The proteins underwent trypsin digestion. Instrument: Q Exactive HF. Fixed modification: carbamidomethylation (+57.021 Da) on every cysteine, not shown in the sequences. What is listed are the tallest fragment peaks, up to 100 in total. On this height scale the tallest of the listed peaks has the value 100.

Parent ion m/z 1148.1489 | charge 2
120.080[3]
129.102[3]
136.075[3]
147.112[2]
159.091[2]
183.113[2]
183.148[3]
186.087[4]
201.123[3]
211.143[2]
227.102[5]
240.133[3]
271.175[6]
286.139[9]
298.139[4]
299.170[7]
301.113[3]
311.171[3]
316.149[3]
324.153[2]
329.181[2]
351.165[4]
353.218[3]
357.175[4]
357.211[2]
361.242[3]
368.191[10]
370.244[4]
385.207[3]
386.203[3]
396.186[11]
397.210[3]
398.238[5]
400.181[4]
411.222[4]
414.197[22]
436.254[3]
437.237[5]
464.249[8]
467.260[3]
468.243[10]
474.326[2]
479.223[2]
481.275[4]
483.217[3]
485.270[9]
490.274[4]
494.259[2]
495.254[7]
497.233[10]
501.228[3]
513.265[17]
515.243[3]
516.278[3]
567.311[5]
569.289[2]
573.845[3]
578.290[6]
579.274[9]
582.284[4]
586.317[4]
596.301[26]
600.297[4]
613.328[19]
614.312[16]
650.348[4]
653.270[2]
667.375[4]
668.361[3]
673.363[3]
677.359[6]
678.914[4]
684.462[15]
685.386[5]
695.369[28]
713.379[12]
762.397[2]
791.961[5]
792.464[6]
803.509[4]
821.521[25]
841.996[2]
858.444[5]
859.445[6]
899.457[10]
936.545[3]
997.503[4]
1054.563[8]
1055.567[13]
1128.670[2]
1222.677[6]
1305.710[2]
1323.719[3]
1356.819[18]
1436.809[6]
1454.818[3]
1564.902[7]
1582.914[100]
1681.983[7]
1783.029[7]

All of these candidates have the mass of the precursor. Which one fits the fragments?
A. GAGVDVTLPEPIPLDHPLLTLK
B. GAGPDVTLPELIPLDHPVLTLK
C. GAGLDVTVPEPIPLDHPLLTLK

C
Matches among the b and y ions: 14 for A, 5 for B and 18 for C.

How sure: 99%
Peak identities:
147.11 y1
361.24 y3
474.33 y4
684.46 y6
821.52 y7
936.55 y8
1356.82 y12
678.91 y12 2+
1582.91 y14
791.96 y14 2+
1681.98 y15
1783.03 y16
186.09 b3
299.17 b4
414.20 b5
513.27 b6
614.31 b7
713.38 b8
129.10 y1-H2O
803.51 y7-H2O
1128.67 y10-H2O
1564.90 y14-H2O
396.19 b5-H2O
495.25 b6-H2O
596.30 b7-H2O
695.37 b8-H2O
271.18 a4
386.20 a5
485.27 a6
586.32 a7
685.39 a8
183.11 VT-H2O internal
183.15 PI-CO internal
201.12 VT internal
211.14 PI internal
227.10 PE internal
286.14 GLD internal
298.14 DVT-H2O internal
316.15 DVT internal
324.15 PEP internal
357.18 AGLD internal
385.21 GLDV internal
437.24 PEPI internal
673.36 PIPLDH internal
792.46 y14 2+ iso1